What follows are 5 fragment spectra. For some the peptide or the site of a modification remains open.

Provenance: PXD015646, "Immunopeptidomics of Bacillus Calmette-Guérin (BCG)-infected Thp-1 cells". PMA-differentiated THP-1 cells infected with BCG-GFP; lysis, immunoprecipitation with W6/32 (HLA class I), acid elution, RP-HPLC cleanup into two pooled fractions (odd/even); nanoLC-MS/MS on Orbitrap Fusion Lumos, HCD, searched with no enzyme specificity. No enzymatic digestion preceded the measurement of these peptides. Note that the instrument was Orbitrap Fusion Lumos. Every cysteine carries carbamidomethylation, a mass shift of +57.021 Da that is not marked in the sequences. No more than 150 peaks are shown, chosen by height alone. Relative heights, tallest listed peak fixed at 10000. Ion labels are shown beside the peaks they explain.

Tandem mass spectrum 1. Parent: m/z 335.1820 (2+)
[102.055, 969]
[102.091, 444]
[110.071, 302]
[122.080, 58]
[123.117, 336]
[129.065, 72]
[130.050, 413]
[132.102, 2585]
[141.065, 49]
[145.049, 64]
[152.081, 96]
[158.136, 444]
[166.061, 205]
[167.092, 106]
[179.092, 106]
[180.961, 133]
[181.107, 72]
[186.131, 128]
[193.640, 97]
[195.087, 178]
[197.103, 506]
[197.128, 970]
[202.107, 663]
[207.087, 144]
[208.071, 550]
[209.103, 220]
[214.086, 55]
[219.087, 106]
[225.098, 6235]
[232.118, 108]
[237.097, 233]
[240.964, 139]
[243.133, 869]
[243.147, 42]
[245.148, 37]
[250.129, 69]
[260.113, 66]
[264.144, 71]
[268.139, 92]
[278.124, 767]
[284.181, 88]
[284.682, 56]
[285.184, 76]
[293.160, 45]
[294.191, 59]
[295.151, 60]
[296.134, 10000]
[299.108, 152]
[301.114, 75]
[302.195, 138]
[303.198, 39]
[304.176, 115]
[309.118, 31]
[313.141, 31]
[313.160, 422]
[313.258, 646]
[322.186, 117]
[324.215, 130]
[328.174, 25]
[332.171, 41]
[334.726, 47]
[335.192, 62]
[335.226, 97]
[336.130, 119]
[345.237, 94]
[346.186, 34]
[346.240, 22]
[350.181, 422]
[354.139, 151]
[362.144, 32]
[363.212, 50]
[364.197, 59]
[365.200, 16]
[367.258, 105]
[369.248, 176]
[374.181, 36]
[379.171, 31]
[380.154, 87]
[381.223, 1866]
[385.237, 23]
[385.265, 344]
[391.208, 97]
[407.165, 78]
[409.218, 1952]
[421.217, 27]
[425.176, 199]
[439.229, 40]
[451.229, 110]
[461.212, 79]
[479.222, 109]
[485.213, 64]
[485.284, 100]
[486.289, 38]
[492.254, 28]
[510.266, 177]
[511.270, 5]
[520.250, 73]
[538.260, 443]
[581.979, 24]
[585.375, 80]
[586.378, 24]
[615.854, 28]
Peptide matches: no peptide assigned
Measured neutral mass: 668.349 Da

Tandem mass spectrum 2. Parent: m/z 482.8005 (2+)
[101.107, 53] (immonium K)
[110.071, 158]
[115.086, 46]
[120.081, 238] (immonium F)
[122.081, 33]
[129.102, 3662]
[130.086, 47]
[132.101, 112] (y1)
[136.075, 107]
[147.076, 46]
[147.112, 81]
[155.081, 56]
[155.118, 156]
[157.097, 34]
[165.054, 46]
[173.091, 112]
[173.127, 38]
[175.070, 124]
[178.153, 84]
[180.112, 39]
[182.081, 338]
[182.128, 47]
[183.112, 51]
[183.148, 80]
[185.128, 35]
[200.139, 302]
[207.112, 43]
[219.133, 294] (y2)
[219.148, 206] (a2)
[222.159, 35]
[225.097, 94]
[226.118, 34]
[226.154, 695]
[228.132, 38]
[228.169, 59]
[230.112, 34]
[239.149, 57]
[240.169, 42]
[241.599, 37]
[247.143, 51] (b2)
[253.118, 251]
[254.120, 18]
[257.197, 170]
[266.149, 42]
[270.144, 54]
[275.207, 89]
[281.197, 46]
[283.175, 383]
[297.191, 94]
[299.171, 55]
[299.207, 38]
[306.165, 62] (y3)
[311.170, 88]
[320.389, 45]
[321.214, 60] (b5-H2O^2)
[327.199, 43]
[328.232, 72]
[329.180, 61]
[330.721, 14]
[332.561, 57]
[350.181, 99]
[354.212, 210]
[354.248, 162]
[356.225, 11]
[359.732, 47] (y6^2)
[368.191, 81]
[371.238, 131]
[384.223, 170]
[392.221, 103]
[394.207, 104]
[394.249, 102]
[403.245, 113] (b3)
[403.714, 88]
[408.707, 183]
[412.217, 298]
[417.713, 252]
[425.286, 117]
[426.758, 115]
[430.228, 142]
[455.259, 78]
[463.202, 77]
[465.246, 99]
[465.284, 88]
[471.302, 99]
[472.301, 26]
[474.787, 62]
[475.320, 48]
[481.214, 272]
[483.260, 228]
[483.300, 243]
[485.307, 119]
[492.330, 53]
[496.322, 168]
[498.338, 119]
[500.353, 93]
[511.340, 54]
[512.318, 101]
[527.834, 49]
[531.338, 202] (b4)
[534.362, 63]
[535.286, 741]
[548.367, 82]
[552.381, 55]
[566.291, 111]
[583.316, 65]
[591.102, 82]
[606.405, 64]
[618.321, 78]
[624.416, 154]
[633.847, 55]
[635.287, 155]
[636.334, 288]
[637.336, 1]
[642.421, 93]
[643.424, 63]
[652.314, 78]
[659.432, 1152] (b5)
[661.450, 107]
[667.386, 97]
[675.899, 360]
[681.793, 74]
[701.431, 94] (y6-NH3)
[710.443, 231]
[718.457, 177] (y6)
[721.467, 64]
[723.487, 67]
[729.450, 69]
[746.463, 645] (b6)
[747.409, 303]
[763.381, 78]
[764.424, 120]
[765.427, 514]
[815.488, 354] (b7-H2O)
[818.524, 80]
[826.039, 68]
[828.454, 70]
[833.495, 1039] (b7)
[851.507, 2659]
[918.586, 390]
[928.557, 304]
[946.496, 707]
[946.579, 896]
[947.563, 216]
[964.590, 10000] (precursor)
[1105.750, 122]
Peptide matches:
  FVRKKSSL [90%]
Calculated monoisotopic mass: 963.5866 Da
Measured neutral mass: 963.586 Da

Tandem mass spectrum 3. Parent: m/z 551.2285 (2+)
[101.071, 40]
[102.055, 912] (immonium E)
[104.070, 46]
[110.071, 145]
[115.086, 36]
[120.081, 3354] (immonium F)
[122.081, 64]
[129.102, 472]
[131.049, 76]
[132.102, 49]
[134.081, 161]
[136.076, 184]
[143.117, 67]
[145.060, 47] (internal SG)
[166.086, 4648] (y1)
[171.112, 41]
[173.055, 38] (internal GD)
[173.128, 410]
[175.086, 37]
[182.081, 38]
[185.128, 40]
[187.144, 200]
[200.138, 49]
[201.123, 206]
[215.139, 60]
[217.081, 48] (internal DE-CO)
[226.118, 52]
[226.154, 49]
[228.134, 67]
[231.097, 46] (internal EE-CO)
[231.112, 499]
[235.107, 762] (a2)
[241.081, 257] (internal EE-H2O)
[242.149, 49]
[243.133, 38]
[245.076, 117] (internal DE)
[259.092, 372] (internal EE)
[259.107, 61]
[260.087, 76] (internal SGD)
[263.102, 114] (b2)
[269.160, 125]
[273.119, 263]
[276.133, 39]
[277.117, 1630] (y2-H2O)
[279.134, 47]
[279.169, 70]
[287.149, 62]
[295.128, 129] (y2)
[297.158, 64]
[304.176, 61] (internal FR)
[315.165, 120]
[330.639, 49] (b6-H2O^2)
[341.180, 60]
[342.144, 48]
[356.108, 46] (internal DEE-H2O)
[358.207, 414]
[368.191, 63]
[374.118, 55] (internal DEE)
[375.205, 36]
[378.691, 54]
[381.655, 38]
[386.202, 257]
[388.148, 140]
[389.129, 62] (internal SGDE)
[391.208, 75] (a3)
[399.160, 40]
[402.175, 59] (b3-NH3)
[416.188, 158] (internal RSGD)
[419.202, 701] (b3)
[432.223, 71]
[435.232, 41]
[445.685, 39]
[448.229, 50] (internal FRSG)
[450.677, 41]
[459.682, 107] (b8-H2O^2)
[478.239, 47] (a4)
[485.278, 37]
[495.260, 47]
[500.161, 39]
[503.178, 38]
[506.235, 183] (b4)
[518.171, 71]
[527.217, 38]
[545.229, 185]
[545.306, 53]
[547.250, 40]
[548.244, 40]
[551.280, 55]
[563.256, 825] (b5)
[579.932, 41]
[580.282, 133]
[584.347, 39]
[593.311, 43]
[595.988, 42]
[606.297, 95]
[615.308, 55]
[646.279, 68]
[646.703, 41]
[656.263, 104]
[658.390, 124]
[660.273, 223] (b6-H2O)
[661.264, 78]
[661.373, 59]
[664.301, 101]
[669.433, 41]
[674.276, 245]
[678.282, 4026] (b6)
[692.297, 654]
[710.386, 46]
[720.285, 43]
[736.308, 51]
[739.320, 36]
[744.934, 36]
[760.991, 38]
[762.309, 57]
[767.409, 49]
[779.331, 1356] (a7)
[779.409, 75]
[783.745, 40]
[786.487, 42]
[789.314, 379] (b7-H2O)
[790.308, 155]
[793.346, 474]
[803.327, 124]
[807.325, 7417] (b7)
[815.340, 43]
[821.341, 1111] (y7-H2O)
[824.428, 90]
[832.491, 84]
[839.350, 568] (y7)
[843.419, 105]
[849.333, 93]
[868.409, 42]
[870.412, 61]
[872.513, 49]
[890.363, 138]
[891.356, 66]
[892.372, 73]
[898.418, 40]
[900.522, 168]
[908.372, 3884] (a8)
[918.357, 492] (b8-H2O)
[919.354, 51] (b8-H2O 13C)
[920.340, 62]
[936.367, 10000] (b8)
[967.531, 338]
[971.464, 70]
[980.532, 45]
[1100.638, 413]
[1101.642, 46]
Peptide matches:
  DFRSGDEEF [98%]
Calculated monoisotopic mass: 1100.4411 Da
Measured neutral mass: 1100.442 Da

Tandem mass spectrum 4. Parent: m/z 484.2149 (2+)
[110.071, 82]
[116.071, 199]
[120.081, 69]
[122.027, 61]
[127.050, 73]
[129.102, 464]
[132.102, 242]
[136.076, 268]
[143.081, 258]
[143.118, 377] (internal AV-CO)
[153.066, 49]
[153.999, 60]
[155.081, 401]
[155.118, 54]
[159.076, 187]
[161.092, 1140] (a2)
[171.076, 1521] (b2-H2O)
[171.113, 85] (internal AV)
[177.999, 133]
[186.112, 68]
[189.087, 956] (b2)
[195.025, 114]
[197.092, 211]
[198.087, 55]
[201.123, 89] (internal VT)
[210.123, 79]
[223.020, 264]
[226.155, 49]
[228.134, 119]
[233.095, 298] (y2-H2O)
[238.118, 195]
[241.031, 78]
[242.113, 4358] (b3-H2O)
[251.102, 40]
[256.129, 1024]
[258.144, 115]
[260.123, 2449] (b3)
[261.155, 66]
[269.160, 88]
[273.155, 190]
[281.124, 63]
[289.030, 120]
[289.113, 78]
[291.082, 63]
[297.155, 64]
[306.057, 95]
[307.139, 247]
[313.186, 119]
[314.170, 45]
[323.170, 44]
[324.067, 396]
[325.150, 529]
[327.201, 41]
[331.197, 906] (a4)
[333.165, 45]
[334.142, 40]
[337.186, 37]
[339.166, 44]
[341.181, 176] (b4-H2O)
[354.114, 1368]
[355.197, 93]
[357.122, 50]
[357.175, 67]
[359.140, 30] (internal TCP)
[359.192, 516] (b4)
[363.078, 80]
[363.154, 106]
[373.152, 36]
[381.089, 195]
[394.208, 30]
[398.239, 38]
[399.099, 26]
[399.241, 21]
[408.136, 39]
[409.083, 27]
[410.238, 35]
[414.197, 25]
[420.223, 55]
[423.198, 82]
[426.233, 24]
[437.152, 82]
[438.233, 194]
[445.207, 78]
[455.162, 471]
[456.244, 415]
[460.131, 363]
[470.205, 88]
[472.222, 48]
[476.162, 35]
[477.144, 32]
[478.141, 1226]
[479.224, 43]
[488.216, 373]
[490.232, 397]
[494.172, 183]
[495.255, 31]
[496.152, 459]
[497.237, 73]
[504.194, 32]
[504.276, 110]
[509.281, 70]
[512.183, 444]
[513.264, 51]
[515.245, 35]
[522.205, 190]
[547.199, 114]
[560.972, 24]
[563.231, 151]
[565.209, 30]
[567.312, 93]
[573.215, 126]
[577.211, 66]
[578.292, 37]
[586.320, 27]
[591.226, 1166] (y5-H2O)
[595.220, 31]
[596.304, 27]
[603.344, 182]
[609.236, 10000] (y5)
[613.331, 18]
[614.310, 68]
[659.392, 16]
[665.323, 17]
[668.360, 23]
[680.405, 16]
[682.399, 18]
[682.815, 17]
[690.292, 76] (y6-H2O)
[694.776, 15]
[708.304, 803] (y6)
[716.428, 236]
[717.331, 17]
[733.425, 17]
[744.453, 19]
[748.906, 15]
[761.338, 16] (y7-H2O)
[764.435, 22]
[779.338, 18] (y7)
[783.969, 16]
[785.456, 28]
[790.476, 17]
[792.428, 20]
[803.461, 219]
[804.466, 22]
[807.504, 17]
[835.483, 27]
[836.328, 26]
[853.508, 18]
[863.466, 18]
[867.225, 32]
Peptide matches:
  STAVTCPTM [70%]
Measured neutral mass: 966.415 Da

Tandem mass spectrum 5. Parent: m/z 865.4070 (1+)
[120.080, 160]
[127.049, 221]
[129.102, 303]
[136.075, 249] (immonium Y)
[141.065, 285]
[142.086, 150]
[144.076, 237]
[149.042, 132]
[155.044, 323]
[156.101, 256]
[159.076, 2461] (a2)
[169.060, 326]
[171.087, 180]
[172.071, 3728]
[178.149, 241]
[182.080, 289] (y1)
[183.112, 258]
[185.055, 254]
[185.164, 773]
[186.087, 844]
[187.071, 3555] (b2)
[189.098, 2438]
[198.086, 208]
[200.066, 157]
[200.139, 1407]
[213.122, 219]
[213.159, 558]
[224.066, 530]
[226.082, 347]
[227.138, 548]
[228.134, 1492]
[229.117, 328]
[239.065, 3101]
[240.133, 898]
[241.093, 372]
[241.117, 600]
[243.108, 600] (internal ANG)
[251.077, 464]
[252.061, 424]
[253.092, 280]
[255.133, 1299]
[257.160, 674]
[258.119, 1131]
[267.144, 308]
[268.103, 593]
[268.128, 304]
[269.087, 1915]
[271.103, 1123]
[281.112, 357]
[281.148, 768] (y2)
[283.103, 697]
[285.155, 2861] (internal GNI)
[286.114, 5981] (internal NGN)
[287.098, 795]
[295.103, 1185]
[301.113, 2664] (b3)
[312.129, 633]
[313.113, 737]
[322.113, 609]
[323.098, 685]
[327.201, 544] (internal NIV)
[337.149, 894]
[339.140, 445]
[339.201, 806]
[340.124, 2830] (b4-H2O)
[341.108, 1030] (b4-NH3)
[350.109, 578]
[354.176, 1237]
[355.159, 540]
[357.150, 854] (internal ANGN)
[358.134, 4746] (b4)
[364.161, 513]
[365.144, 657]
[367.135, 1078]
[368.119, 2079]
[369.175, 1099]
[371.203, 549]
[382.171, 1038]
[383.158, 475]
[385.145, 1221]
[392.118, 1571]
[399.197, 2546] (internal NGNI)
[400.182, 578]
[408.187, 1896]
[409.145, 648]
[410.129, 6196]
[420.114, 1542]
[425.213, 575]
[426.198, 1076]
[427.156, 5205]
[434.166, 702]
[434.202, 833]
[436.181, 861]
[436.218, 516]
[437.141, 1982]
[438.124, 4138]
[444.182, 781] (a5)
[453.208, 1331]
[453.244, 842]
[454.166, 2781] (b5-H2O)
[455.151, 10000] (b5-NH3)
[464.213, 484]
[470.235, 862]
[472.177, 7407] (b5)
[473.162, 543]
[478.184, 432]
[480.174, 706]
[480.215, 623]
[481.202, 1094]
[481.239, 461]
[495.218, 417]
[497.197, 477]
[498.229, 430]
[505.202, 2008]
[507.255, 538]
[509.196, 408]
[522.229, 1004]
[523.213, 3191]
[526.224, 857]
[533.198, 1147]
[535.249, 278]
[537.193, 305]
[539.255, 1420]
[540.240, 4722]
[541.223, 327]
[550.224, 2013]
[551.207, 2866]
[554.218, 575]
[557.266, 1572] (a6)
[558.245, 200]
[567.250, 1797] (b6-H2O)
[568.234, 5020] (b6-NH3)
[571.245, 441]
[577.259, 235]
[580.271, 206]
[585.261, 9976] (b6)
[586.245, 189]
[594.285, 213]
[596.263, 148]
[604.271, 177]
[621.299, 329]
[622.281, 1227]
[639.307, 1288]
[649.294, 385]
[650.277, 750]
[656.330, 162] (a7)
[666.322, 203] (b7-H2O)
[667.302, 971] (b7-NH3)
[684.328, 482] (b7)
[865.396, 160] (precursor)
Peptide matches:
  DANGNIVY [95%]
Calculated monoisotopic mass: 864.3977 Da
Measured neutral mass: 864.400 Da